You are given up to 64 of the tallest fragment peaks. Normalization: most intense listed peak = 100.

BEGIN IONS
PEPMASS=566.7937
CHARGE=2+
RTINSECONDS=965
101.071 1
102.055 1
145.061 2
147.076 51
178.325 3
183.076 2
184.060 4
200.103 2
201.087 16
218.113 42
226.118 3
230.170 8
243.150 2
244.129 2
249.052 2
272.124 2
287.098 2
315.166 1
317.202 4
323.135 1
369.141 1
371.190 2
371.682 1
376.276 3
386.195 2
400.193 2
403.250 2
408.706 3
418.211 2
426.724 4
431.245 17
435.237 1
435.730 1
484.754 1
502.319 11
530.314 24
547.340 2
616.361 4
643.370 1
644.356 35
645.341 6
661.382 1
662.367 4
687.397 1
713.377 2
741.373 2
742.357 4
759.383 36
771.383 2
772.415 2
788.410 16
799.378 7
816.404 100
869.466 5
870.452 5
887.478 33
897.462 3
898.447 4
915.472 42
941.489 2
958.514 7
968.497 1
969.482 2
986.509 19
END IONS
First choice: (+229.16)-SNVNDGVAQ, very strong
Modifications: a TMT 6/10/11-plex tag on the N-terminus
Formula: C43[13C]4H78N13[15N]O18
Monoisotopic mass: 1131.5723 Da
Backbone bonds with an ion: 8 of 8
Taxon: Mus musculus
Neutral mass: 1131.573 Da
Annotation:
816.404 b6
147.076 y1
915.472 b7
218.113 y2
759.383 b5
644.356 b4
887.478 a7
530.314 b3
986.509 b8
431.245 b2
788.410 a6
201.087 y2-NH3
502.319 a3
230.170 tag ion
799.378 b6-NH3
958.514 a8
317.202 b1
898.447 b7-NH3
742.357 b5-NH3
616.361 a4
897.462 b7-H2O
969.482 b8-NH3
200.103 y2-H2O
287.098 NDG internal
272.124 DGV internal
403.250 a2
741.373 b5-H2O
101.071 imm Q
968.497 b8-H2O

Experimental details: Sample organism: Mus musculus. Sample details: strain: C57BL/6J; material: quadriceps muscle; extract: TiO2 phosphopeptide enrichment (acetyl-lysine flow-through); sex: male; mixed groups: young, aged, aged + Corylin, pooled reference. Peptides were generated by digestion with trypsin. Run on Orbitrap Fusion Lumos.